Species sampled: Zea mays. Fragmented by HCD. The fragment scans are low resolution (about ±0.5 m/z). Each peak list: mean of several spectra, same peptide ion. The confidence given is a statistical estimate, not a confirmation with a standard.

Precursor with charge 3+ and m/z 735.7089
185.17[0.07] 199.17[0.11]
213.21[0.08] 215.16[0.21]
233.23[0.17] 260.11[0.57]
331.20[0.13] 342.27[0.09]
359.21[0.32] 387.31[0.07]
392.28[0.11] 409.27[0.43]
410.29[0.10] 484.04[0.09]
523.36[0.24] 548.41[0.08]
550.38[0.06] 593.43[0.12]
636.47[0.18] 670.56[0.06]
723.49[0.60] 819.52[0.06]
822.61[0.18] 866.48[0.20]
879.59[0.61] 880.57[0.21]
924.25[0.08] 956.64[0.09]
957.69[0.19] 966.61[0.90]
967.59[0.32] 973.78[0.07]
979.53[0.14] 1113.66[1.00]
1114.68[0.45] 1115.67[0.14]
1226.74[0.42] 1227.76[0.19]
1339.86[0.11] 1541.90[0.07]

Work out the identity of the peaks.
260.11: b2, 331.20: a3, 342.27: b3-NH3, 359.21: b3, 392.28: y3-NH3, 409.27: y3, 410.29: y3 isotope, 484.04: y9²⁺, 523.36: y4, 548.41: y10-H2O²⁺, 593.43: b5, 636.47: y5, 670.56: y12²⁺, 723.49: y6, 822.61: y7, 866.48: b8, 879.59: y8, 880.57: y8 isotope, 924.25: y17²⁺, 966.61: y9, 967.59: y9 isotope, 973.78: y18²⁺, 979.53: b9, 1113.66: y10, 1114.68: y10 isotope, 1226.74: y11, 1227.76: y11 isotope, 1339.86: y12, 1541.90: y14

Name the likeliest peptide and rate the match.
C(cam)VVAYASDLLFSGVSLNPHR
Reliability: very high

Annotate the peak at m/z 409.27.
The signal at m/z 409.27 is annotated y3: the last 3 residues (PHR), charge 1+.